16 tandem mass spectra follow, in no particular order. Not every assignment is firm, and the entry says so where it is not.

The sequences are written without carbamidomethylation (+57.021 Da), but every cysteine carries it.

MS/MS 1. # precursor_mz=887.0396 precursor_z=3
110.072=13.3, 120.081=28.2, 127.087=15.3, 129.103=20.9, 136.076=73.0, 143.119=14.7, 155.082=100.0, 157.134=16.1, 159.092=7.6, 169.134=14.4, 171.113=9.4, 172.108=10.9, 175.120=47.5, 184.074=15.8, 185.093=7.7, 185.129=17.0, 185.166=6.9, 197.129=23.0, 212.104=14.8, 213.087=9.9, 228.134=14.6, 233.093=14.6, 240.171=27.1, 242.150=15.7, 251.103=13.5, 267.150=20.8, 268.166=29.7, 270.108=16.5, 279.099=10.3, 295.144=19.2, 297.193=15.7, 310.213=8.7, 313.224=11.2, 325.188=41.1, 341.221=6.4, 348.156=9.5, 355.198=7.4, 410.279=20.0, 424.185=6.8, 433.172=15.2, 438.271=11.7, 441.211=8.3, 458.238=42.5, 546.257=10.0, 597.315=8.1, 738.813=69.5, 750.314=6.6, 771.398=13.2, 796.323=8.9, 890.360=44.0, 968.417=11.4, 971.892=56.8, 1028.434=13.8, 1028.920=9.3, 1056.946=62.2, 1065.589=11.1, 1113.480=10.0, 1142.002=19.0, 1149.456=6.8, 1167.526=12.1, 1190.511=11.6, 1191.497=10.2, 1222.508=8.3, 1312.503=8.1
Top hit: no confident match

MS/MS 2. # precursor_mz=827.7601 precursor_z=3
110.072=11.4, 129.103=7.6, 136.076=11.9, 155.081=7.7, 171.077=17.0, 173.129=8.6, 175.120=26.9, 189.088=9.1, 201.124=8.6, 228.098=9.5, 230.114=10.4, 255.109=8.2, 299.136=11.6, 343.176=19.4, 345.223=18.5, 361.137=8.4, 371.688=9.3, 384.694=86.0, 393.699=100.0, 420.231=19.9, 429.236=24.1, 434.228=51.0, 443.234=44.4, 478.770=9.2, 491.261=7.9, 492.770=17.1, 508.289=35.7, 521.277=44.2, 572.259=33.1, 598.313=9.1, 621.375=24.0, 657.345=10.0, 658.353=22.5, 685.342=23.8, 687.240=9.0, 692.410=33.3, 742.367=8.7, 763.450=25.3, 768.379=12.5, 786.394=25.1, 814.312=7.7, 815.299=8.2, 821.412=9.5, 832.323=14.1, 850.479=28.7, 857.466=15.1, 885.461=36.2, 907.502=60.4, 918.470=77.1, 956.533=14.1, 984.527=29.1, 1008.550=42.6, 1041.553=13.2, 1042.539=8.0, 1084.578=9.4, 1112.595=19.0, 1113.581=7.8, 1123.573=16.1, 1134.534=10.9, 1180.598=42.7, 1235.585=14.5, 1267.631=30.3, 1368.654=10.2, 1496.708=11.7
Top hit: not identified

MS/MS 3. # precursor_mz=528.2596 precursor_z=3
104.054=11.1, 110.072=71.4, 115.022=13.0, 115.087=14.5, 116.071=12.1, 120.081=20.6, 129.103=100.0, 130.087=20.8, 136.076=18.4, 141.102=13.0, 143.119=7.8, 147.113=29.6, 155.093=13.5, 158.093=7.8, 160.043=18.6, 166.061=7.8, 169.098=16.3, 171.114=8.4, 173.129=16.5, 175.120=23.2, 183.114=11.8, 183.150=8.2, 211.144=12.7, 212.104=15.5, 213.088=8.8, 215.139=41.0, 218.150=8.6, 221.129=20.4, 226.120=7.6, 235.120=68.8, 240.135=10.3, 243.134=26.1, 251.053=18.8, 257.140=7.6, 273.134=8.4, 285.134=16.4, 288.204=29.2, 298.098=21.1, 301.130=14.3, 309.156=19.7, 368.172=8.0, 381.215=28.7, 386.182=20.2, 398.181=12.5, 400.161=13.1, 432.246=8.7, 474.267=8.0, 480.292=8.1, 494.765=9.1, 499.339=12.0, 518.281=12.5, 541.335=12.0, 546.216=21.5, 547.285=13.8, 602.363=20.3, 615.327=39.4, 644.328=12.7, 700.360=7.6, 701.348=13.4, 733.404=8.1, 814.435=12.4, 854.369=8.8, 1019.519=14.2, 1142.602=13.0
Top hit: no reliable match

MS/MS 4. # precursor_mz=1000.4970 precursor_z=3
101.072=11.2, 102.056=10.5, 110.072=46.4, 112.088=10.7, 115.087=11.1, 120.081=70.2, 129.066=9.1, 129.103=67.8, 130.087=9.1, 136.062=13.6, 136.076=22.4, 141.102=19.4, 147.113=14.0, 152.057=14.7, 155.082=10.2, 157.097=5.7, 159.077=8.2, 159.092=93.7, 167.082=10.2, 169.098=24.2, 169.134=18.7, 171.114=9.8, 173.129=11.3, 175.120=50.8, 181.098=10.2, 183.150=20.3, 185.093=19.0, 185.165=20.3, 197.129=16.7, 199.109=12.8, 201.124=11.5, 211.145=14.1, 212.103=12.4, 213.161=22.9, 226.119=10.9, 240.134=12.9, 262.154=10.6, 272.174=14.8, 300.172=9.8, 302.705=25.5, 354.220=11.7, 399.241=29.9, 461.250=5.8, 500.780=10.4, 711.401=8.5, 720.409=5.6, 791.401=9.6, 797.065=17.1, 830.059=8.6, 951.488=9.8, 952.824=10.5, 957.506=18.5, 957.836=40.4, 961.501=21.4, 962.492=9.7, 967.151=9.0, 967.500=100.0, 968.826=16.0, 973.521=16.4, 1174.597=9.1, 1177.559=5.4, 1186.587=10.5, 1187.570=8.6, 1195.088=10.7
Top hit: no peptide assigned

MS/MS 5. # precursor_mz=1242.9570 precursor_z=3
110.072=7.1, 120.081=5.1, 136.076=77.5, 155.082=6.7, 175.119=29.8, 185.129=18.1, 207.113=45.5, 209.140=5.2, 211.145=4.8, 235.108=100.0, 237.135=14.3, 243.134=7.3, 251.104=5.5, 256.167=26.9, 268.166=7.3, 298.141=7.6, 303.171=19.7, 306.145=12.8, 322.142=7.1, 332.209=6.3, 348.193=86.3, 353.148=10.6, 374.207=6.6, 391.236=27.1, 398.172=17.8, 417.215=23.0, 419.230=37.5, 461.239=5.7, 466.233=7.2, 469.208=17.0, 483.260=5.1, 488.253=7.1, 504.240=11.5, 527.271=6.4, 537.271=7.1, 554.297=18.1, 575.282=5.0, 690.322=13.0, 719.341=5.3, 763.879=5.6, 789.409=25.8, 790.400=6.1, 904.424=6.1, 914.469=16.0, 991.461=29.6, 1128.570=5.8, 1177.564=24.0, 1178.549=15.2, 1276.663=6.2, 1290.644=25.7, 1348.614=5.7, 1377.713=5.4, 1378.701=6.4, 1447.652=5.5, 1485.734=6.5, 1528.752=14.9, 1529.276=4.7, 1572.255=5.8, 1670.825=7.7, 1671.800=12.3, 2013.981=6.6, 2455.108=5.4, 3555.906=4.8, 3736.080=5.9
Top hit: unidentified

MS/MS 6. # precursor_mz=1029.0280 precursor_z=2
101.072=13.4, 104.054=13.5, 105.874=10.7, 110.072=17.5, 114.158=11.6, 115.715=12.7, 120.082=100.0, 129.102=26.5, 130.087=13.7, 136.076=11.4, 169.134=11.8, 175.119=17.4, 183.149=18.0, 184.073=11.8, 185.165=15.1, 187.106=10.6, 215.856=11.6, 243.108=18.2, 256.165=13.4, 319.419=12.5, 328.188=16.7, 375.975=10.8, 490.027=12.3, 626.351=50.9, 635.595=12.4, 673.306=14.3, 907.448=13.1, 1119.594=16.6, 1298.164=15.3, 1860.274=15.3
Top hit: not identified

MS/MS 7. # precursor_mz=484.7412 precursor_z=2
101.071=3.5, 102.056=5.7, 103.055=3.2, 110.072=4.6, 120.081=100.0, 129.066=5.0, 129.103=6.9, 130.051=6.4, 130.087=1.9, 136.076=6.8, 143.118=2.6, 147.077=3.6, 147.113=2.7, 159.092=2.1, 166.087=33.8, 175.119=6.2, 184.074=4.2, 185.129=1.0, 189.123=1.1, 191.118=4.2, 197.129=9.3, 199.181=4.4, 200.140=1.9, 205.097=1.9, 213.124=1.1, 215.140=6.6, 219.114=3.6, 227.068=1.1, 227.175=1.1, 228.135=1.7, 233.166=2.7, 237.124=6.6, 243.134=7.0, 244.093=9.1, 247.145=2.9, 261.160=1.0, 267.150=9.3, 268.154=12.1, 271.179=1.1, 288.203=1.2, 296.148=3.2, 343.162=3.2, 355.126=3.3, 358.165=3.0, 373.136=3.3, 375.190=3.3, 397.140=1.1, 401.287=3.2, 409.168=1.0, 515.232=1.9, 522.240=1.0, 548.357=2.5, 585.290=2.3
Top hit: LEDQVFAF (65%) / anything else (35%)
Peak assignments: 101.071 = imm(Q), 102.056 = imm(E), 120.081 = imm(F), 166.087 = y1, 200.140 = internal QV-CO, 215.140 = a2, 219.114 = y2-H2O, 228.135 = internal QV, 237.124 = y2, 243.134 = b2, 244.093 = internal DQ, 247.145 = internal VF, 343.162 = internal DQV, 355.126 = internal EDQ-H2O, 358.165 = b3, 373.136 = internal EDQ, 585.290 = b5

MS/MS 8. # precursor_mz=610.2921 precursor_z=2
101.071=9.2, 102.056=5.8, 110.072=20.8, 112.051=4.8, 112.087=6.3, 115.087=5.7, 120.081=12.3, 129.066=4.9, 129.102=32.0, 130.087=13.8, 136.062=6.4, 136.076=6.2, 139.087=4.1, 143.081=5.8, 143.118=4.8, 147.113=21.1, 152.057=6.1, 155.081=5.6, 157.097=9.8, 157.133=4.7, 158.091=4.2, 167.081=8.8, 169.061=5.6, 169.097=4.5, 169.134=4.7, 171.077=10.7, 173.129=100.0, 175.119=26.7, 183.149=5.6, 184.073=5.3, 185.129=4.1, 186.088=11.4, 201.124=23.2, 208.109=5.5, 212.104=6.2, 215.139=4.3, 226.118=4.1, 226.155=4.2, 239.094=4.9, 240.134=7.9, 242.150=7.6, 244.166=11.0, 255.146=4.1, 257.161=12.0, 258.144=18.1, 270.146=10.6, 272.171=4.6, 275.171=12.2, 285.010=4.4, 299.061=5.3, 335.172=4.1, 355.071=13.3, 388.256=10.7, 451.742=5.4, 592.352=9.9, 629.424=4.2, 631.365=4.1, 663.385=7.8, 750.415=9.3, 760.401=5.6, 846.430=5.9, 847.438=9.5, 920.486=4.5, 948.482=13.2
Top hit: none found

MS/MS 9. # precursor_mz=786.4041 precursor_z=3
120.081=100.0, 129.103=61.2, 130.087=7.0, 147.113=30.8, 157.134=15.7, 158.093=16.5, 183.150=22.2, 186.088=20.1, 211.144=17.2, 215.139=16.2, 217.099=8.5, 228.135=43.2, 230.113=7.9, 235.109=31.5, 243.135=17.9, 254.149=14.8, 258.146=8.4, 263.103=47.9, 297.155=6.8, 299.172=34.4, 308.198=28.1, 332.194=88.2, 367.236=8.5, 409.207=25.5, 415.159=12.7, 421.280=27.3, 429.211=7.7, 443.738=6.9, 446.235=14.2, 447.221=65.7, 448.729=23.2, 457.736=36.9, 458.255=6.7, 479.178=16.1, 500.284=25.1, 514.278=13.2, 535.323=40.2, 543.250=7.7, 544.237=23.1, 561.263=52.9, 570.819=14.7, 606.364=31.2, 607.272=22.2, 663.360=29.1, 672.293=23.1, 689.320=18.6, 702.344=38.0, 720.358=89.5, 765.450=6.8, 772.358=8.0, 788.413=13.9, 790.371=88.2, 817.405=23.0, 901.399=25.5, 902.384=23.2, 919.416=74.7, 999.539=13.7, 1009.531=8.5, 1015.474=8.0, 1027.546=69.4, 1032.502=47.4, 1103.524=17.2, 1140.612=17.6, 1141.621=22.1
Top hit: unknown

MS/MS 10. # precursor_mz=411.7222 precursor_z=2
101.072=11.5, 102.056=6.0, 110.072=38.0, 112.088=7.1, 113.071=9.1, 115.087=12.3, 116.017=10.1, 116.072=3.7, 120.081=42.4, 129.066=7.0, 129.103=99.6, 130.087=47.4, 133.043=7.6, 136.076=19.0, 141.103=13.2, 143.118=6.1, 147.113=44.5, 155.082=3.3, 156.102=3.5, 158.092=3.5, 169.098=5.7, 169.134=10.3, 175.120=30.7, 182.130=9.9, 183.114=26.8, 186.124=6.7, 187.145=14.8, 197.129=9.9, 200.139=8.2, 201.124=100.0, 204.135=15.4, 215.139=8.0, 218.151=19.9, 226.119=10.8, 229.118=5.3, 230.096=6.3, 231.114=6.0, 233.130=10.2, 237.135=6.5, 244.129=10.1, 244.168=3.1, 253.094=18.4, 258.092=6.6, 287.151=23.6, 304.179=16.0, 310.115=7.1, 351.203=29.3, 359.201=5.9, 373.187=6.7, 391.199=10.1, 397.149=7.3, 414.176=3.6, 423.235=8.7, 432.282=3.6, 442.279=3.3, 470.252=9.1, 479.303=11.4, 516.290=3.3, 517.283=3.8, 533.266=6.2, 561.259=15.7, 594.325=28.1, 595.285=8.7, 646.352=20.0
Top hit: DLDKFGK (85%) / anything else (15%)
Peak assignments: 120.081 = imm(F), 129.103 = y1-H2O, 130.087 = y1-NH3, 147.113 = y1, 186.124 = y2-H2O, 201.124 = a2, 204.135 = y2, 229.118 = b2, 351.203 = y3, 391.199 = internal DKF, 479.303 = y4, 594.325 = y5

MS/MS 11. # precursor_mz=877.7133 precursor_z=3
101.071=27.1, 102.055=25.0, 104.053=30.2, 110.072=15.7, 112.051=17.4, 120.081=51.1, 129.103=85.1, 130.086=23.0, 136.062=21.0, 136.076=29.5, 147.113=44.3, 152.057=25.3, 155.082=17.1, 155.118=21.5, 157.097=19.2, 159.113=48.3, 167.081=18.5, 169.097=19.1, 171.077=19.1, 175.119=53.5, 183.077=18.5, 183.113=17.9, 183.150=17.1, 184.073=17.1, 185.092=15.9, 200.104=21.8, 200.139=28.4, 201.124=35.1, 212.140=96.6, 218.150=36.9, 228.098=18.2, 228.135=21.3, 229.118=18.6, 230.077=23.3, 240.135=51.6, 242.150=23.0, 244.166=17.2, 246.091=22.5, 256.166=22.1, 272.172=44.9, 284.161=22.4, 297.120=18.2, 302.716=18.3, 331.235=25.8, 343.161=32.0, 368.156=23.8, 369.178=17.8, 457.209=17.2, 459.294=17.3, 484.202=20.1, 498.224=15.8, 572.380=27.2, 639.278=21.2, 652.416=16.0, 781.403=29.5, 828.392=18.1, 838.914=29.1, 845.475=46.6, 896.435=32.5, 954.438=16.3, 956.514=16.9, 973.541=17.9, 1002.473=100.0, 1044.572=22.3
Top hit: none found

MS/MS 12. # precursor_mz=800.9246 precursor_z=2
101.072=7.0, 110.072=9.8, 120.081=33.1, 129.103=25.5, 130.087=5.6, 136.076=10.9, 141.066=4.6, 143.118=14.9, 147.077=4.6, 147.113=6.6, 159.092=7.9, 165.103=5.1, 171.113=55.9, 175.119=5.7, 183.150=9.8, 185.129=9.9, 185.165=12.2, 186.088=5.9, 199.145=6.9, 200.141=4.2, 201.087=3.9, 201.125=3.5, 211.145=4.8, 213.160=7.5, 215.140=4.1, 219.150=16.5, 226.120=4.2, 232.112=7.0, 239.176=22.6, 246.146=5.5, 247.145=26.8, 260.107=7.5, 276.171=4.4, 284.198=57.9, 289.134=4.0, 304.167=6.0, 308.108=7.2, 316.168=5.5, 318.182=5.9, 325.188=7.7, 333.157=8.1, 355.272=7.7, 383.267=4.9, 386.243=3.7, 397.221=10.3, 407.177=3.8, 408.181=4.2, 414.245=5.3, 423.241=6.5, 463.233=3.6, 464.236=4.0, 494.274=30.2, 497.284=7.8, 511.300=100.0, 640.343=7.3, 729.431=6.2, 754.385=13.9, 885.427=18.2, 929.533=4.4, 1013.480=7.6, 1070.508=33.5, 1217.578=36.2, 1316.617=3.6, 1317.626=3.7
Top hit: unknown

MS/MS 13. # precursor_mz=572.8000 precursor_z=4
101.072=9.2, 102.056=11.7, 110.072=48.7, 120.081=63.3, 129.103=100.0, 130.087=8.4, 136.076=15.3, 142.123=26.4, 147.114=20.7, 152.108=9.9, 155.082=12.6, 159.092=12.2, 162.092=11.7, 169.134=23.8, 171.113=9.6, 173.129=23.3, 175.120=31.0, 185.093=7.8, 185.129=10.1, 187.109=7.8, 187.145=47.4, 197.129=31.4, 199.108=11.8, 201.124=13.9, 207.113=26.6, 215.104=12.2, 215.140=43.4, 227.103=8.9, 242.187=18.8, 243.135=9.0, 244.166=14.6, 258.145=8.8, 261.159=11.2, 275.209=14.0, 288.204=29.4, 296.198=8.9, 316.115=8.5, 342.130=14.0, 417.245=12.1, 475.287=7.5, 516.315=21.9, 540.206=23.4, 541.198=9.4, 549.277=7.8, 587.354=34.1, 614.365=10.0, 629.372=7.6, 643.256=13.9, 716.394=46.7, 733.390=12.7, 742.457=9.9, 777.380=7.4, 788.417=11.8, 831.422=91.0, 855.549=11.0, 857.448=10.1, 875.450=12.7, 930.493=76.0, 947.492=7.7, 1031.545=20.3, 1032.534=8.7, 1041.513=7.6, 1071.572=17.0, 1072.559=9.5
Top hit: FSPEDSVDVLKPVSPSEAEKK (90%)
Peak assignments: 102.056 = imm(E), 120.081 = imm(F), 129.103 = y1-H2O, 130.087 = y1-NH3, 147.114 = y1, 207.113 = a2, 275.209 = y2, 475.287 = y4, 788.417 = y7, 875.450 = y8, 1071.572 = y10

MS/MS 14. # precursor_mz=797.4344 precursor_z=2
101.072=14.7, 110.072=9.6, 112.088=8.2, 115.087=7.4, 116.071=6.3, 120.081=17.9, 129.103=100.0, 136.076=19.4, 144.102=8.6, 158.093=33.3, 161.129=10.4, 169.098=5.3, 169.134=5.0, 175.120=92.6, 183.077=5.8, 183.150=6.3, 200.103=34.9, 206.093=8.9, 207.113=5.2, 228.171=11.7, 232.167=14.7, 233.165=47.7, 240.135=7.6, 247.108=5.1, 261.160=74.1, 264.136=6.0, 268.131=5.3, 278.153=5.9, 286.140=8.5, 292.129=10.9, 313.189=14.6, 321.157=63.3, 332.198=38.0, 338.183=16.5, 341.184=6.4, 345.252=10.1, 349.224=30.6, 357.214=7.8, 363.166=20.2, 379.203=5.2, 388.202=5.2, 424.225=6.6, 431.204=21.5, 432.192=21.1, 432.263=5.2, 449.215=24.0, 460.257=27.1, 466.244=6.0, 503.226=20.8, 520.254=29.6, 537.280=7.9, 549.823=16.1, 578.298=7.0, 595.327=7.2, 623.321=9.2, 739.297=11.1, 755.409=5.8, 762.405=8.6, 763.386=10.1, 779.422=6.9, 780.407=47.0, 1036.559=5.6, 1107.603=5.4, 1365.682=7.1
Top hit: unassigned

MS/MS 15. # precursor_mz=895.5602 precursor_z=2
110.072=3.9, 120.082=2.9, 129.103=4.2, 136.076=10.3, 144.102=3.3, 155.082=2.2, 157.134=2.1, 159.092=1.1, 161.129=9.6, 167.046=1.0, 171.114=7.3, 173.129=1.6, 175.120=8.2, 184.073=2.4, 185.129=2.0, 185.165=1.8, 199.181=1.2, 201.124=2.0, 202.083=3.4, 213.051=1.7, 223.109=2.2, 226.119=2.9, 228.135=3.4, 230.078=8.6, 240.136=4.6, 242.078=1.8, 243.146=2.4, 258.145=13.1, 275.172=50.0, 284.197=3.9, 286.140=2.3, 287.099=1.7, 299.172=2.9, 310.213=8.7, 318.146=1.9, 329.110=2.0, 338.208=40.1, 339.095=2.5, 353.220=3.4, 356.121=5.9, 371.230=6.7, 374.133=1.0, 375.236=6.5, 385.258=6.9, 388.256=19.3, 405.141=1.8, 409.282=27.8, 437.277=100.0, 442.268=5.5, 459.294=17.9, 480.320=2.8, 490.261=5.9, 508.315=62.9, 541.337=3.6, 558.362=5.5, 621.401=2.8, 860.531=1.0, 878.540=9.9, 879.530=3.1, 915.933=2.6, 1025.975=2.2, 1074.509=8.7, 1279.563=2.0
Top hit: none found

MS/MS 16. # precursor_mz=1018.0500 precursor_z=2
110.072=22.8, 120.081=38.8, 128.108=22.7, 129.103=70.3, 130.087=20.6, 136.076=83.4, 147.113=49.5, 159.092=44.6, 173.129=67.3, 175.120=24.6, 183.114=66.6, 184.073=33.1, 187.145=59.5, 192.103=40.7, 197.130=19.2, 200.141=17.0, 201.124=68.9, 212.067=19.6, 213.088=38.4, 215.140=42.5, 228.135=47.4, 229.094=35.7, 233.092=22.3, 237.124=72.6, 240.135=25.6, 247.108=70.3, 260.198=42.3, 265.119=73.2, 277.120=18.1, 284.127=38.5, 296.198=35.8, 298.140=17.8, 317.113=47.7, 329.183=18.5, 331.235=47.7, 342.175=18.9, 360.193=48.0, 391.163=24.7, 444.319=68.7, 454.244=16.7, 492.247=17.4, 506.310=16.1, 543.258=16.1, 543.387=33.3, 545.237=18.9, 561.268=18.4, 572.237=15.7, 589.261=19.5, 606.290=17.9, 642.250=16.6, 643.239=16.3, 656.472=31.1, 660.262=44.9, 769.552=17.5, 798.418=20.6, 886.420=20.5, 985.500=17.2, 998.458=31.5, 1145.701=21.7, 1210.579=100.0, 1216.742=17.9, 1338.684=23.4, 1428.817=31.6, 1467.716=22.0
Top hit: no reliable match

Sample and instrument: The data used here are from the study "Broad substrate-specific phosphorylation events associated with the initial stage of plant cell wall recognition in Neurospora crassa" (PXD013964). Species: Neurospora crassa. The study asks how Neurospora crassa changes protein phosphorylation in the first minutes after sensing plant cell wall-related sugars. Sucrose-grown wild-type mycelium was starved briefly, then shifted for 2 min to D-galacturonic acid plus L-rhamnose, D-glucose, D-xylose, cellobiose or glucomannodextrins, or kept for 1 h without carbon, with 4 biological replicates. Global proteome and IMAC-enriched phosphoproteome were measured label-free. Cleaved with trypsin. Instrument | Q Exactive.